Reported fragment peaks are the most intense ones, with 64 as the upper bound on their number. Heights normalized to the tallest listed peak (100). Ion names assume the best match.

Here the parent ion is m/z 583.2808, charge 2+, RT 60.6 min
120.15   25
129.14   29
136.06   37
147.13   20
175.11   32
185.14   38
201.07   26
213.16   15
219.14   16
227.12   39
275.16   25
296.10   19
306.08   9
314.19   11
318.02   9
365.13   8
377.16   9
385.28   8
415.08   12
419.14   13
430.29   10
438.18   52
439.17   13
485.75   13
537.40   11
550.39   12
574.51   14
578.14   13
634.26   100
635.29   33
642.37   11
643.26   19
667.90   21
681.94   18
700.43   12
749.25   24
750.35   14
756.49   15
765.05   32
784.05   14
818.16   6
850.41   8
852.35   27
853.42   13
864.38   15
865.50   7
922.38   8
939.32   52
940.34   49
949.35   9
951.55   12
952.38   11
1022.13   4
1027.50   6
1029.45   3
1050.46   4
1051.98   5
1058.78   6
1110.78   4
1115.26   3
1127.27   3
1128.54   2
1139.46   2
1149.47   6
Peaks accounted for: 136.06 [imm. Y], 147.13 [y1], 227.12 [b2], 275.16 [y2], 296.10 [b3-18], 314.19 [b3], 438.18 [y3], 439.17 [y3 isotope], 537.40 [y4], 574.51 [p-18^2+], 634.26 [y5], 635.29 [y5 isotope], 749.25 [y6], 750.35 [y6 isotope], 852.35 [y7], 853.42 [y7 isotope], 922.38 [y8-17], 939.32 [y8]
Proposed peptide: [Acetyl]-ALSCDPVYQK
Confidence: very strong
Lower-ranked matches: nothing close
Molecular formula: C51H80N12O17S; Mass error: -1.3 ppm; Backbone bonds with an ion: 8 of 9; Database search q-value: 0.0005; Source protein: Glucose-6-phosphate isomerase (gpi.L, A0A1L8GL32); Residues: 2-11; Taxon: Xenopus laevis; Observed mass: 1164.547 Da; Order taken from the database: A1-L2

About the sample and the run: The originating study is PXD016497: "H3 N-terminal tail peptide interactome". Origin (species): Xenopus laevis. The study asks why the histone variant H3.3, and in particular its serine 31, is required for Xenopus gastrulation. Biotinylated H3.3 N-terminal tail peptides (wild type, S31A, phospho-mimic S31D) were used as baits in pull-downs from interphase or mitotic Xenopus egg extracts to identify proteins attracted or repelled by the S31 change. Recorded for this sample: material: egg extract; extract: biotinylated H3.3 N-terminal tail peptide pull-down, streptavidin beads. Enzyme: trypsin. Mass spectrometer: Orbitrap Fusion. Fragmentation method: HCD. Expect fragment mass errors of up to 0.5 m/z.